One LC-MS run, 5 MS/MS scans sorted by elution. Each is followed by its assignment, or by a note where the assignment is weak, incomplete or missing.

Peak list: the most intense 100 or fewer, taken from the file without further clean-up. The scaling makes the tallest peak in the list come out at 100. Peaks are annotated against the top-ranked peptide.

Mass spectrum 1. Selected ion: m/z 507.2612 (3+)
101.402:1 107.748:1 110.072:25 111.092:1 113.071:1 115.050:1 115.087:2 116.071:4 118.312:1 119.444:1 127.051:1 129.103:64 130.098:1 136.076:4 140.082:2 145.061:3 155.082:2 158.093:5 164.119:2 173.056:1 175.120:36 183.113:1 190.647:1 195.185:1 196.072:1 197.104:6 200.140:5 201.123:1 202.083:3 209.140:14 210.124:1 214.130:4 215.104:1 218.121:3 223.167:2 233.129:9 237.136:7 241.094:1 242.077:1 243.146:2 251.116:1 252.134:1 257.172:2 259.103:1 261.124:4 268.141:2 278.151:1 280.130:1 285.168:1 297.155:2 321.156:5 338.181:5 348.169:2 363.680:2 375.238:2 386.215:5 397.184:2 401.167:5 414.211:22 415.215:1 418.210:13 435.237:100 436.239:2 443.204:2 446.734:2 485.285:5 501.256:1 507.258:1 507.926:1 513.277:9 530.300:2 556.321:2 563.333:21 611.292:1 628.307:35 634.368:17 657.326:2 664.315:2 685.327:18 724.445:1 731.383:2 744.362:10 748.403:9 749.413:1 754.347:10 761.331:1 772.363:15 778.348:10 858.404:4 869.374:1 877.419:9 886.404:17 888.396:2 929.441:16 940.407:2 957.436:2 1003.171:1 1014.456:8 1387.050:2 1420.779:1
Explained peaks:
175.120  y1
338.181  y2
435.237  y3
218.121  y3++
563.333  y4
634.368  y5
748.403  y6
446.734  y8++
214.130  b2
285.168  b3
414.211  b4
513.277  b5
628.307  b6
685.327  b7
772.363  b8
886.404  b9
957.436  b10
158.093  y1-NH3
321.156  y2-NH3
418.210  y3-NH3
731.383  y6-NH3
197.104  b2-NH3
268.141  b3-NH3
397.184  b4-NH3
754.347  b8-H2O
869.374  b9-NH3
940.407  b10-NH3
664.315  b13-H2O++
257.172  a3
386.215  a4
485.285  a5
744.362  a8
858.404  a9
929.441  a10
501.256  parent-H2O+++
507.258  parent+++
127.051  internal GS-H2O
145.061  internal GS
173.056  internal N[Deamidated]G
200.140  internal AK
202.083  internal SN
215.104  internal VN[Deamidated]
233.129  internal PY-CO
241.094  internal GSN-H2O
259.103  internal GSN
261.124  internal PY
401.167  internal EVN[Deamidated]G
136.076  immonium Y
415.215  b4 iso1
436.239  y3 iso1
749.413  y6 iso1
Leading candidate: GRAEVN[Deamidated]GSNAKPYR
ID confidence: firm, 99%
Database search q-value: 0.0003
Source protein: Large ribosomal subunit protein uL4 (rplD, A0A0B7H216)
Position in protein: 52-65

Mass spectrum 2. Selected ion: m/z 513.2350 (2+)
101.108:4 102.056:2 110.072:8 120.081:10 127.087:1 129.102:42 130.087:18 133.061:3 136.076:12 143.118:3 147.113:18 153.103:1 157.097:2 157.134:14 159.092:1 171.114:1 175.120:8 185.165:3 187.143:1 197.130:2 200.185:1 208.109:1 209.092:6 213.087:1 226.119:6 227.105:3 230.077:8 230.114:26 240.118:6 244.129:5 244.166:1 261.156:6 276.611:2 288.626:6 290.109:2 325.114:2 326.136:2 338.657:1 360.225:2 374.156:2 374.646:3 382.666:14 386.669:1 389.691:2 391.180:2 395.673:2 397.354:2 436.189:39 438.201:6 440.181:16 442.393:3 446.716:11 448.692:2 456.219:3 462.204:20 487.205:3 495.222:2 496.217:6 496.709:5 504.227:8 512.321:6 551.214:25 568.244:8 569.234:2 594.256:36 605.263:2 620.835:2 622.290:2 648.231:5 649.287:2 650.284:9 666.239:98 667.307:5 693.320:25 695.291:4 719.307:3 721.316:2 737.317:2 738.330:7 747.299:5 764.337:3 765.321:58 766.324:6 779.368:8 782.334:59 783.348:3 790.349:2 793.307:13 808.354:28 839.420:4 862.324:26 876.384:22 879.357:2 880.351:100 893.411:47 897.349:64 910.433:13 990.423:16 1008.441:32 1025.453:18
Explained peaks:
147.113  y1
261.156  y2
360.225  y3
910.433  y8
230.077  b2
666.239  b6
879.357  b8
129.102  y1-H2O
130.087  y1-NH3
244.129  y2-NH3
276.611  y5-H2O++
779.368  y7-NH3
389.691  y7-H2O++
893.411  y8-NH3
446.716  y8-H2O++
326.136  b3-NH3
648.231  b6-H2O
747.299  b7-H2O
862.324  b8-NH3
504.227  parent-H2O++
1025.453  parent
101.108  immonium K
Leading candidate: DNLLGDVNK with a calcium ion in place of two protons (+37.947 Da); the site is not settled
ID confidence: good, 90%
Source protein: Cyclohex-1-ene-1-carbonyl-CoA dehydrogenase (bcd, A0A0B7GY05)
Position in protein: 224-232

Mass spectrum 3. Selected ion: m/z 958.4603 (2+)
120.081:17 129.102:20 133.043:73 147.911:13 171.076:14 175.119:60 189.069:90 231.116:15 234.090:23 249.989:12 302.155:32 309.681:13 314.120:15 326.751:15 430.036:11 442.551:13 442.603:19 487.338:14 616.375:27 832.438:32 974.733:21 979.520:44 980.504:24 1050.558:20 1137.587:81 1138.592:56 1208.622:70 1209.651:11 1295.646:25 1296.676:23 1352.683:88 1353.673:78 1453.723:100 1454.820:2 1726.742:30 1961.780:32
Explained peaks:
175.119  y1
487.338  y4
616.375  y5
832.438  y7
979.520  y8
1050.558  y9
1137.587  y10
1208.622  y11
1295.646  y12
1352.683  y13
1453.723  y14
189.069  b2
302.155  b3
120.081  immonium F
133.043  immonium C(cam)
1138.592  y10 iso1
Leading candidate: MGLC[Carbamidomethyl]TGSASAFSEELAKR picked at isotope +1
ID confidence: firm, 99%
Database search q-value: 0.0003
Source protein: 1-phosphofructokinase (fruK, A0A0B7GSE7)
Position in protein: 273-290

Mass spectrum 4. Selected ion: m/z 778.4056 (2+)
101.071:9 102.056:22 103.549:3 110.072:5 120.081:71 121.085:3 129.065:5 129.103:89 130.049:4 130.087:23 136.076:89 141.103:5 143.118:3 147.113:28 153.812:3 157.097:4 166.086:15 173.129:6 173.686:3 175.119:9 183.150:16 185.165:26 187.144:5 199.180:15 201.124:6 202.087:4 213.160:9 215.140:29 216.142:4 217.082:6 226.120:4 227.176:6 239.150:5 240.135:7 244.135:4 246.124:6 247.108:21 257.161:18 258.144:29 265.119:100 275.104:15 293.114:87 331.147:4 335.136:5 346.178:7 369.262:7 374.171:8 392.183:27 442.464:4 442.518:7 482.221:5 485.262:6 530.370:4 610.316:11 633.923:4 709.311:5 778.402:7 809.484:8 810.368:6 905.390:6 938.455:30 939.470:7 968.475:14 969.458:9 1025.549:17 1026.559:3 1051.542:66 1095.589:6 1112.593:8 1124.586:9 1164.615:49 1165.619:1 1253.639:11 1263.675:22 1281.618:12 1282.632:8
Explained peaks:
147.113  y1
610.316  y5
938.455  y8
1051.542  y9
1164.615  y10
1263.675  y11
293.114  b2
392.183  b3
1281.618  b11
129.103  y1-H2O
130.087  y1-NH3
257.161  y2-H2O
258.144  y2-NH3
275.104  b2-H2O
374.171  b3-H2O
1112.593  b10-H2O
102.056  a1
265.119  a2
1253.639  a11
778.402  parent++
185.165  internal VI-CO
199.180  internal IL-CO
213.160  internal VI
227.176  internal IL
101.071  immonium Q
136.076  immonium Y
1165.619  y10 iso1
1282.632  b11 iso1
Leading candidate: EYVILNVDALEQK and a sodium ion in place of a proton (+21.982 Da), position not fixed by the fragments
ID confidence: good, 90%
Source protein: Large ribosomal subunit protein uL15 (rplO, A0A0B7GXM8)
Position in protein: 74-86

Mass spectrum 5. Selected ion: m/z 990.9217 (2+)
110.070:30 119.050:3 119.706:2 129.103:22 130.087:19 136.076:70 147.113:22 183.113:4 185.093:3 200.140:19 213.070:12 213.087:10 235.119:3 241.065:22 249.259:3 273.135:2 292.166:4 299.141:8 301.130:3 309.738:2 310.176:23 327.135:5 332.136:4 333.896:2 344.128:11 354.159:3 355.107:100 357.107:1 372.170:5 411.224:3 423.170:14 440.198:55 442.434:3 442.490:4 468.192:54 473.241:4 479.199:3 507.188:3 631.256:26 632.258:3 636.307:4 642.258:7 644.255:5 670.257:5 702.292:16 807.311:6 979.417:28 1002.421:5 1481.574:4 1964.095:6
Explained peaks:
147.113  y1
310.176  y2
473.241  y3
636.307  y4
979.417  y7
241.065  b2
355.107  b3
468.192  b4
631.256  b5
702.292  b6
1002.421  b8
129.103  y1-H2O
130.087  y1-NH3
292.166  y2-H2O
213.070  a2
440.198  a4
185.093  internal PD-CO
213.087  internal PD
235.119  internal HP
273.135  internal YH-CO
299.141  internal YY-CO
301.130  internal YH
327.135  internal YY
344.128  internal PDM
372.170  internal AYH
670.257  internal PDMYY
110.070  immonium H
136.076  immonium Y
632.258  b5 iso1
Leading candidate: C[Pyro-carbamidomethyl]PNIYAYHPDMYYYK
ID confidence: fair, 75%

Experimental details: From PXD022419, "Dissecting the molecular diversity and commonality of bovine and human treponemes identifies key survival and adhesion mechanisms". Protein cleavage by trypsin. MS instrument: Q Exactive.